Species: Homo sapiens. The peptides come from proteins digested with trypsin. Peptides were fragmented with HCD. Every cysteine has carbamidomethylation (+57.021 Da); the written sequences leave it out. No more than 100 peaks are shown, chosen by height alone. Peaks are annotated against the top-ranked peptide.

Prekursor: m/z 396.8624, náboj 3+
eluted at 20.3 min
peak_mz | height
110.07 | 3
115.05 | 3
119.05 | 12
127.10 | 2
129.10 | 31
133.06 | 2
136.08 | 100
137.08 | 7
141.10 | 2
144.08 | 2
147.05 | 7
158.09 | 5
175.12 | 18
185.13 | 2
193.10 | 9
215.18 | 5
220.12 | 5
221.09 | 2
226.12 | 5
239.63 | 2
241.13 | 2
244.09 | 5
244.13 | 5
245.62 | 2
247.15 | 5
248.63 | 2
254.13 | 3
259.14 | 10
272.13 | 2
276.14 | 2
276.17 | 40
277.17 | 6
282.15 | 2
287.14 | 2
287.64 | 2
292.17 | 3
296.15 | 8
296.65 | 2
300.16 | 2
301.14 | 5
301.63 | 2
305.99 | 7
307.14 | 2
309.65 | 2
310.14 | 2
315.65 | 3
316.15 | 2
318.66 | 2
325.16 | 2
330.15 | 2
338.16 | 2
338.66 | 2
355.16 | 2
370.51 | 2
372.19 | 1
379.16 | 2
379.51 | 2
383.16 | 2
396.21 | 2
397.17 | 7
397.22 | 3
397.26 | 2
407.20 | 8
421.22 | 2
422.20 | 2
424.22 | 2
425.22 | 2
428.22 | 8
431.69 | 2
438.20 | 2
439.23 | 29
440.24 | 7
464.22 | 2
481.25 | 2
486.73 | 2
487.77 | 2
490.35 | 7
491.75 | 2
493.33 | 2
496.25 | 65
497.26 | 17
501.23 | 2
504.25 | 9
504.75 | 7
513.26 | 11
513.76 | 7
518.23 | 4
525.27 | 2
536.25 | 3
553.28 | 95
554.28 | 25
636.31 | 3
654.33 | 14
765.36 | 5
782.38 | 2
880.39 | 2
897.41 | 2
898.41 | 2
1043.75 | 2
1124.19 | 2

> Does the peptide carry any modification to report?
No, nothing to report.

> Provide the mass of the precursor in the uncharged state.
The calculation (m/z − 1.00728) × 3 returns 1187.565 Da.

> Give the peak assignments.
115.05 GG internal; 136.08 imm(Y); 137.08 imm(Y) 13C; 158.09 y1-NH3; 175.12 y1; 193.10 GY-CO internal; 220.12 y3^2; 221.09 GY internal; 239.63 y4-H2O^2; 244.09 DQ internal; 244.13 KD internal; 248.63 y4^2; 259.14 y2-NH3; 276.17 y2; 277.17 y2 13C; 292.17 b2; 309.65 b5-H2O^2; 310.14 b5-NH3^2; 318.66 b5^2; 338.16 b6-H2O^2; 379.16 TGGY internal; 407.20 b3; 421.22 y3-H2O; 422.20 y3-NH3; 439.23 y3; 440.24 y3 13C; 496.25 y4; 497.26 y4 13C; 504.25 y9-H2O^2; 504.75 y9-H2O^2 13C; 513.26 y9^2; 513.76 y9^2 13C; 518.23 b4-NH3; 536.25 y5-NH3; 553.28 y5; 554.28 y5 13C; 636.31 y6-H2O; 654.33 y6; 765.36 y7-NH3; 782.38 y7; 880.39 y8-NH3; 897.41 y8; 898.41 y8 13C

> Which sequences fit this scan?
YKDQTGGYTR (0.99)

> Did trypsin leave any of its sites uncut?
Missed sites: 1, after K2.

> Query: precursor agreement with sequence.
The m/z calculates to 396.8596, so the error is +6.9 ppm.

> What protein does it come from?
Large ribosomal subunit protein bL17m (MRPL17, Q9NRX2), residues 97 to 106.

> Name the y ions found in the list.
y1, y2, y3, y4, y5, y6, y7, y8 and y9.